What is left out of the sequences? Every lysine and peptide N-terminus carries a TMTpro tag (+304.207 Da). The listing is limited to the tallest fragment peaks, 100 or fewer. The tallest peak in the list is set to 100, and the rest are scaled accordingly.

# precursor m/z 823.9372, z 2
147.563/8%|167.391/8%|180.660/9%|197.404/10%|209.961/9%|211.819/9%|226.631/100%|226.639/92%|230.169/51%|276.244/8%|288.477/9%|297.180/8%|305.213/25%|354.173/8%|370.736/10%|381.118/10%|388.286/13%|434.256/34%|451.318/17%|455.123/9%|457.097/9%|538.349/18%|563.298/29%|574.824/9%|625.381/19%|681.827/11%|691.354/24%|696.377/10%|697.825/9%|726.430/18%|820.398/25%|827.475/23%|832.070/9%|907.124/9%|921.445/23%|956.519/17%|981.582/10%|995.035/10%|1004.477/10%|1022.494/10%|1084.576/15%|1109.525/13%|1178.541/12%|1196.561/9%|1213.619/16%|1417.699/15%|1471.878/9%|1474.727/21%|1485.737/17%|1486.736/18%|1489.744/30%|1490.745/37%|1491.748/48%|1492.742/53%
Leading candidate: EEQETTSSK (confidence 99%)
Modifications: only the fixed ones
Theoretical neutral mass: 1645.8656 Da
Intensity explained: 34%
Bond coverage: 8 of 8
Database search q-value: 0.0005
From protein: Nucleoprotein TPR (Tpr, F6ZDS4)
Position in protein: 641-649
Measured neutral mass: 1645.860 Da
Order taken from the database: none
Fragment ions:
451.318,y1
538.349,y2
625.381,y3
726.430,y4
827.475,y5
956.519,y6
1084.576,y7
1213.619,y8
434.256,b1
563.298,b2
691.354,b3
820.398,b4
921.445,b5
1022.494,b6
1109.525,b7
1196.561,b8
1004.477,b6-H2O
1178.541,b8-H2O
305.213,cleaved tag

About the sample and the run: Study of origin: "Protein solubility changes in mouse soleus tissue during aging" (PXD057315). The material is from Mus musculus. The sample: run type: fraction series; material: soleus muscle; fraction: 30. Digestion: trypsin. The peptide ions were fragmented by HCD; the mass spectrometer was Orbitrap Exploris 480.